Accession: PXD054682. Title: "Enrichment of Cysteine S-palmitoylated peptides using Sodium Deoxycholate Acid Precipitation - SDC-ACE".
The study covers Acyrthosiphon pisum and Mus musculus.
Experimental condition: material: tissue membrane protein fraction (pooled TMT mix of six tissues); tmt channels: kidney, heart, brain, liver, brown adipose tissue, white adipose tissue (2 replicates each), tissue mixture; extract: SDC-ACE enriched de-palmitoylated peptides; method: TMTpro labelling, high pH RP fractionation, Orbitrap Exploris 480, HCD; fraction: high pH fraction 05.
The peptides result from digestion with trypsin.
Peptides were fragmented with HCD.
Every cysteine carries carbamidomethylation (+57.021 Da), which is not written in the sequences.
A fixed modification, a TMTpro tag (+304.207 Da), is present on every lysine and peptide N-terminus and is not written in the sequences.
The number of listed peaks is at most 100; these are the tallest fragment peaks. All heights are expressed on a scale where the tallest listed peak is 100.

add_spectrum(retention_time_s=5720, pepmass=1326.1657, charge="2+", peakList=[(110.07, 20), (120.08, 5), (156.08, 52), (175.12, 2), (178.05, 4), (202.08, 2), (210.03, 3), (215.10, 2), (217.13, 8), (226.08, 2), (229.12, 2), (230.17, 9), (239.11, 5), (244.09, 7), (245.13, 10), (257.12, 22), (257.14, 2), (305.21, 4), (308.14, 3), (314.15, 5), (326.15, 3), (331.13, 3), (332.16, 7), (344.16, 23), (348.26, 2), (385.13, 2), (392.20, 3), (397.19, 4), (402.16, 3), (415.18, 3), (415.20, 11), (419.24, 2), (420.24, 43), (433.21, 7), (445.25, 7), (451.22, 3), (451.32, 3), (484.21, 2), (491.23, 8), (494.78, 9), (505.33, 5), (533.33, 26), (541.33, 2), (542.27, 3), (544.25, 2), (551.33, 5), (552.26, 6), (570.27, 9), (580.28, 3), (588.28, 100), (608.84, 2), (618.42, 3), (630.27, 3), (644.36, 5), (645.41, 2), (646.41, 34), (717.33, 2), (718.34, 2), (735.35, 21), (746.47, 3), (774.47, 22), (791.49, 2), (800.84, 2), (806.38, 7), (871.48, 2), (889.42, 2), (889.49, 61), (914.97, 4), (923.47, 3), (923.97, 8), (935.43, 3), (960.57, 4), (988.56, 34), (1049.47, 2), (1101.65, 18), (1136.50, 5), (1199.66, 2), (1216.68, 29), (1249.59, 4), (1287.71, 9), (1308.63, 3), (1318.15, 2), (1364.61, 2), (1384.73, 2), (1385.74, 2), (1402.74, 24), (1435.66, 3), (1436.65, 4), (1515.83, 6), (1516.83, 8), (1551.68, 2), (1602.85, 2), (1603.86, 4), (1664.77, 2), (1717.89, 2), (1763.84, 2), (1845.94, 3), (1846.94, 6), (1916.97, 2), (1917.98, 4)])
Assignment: DILQDVLDADLSNEAFPFSTH - confident
Monoisotopic mass: 2650.3087 Da
Backbone bonds with an ion: 20 of 20
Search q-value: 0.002
Observed mass: 2650.317 Da
Cleavage: one end was not made by the enzyme
Residues whose order the peaks leave open: none
Peaks accounted for: 110.07 = imm(H), 120.08 = imm(F), 156.08 = y(1), 202.08 = int SN, 215.10 = int DV, 217.13 = int FP-CO, 229.12 = int LD, 239.11 = y(2)-H2O, 244.09 = int QD, 245.13 = int FP, 257.12 = y(2), 305.21 = cleaved tag, 314.15 = int PFS-H2O, 326.15 = y(3)-H2O, 331.13 = int SNE, 332.16 = int PFS, 344.16 = y(3), 392.20 = int FPF, 402.16 = int SNEA, 420.24 = b(1), 433.21 = int PFST, 491.23 = y(4), 505.33 = a(2), 533.33 = b(2), 570.27 = y(5)-H2O, 588.28 = y(5), 618.42 = a(3), 646.41 = b(3), 717.33 = y(6)-H2O, 735.35 = y(6), 746.47 = a(4), 774.47 = b(4), 806.38 = y(7), 871.48 = b(5)-H2O, 889.49 = b(5), 935.43 = y(8), 960.57 = a(6), 988.56 = b(6), 1049.47 = y(9), 1101.65 = b(7), 1136.50 = y(10), 1199.66 = b(8)-NH3, 1216.68 = b(8), 1249.59 = y(11), 1287.71 = b(9), 1364.61 = y(12), 1384.73 = b(10)-H2O, 1385.74 = b(10)-H2O M+1, 1402.74 = b(10), 1435.66 = y(13), 1515.83 = b(11), 1516.83 = b(11) M+1, 1602.85 = b(12), 1603.86 = b(12) M+1, 1845.94 = b(14), 1846.94 = b(14) M+1, 1916.97 = b(15)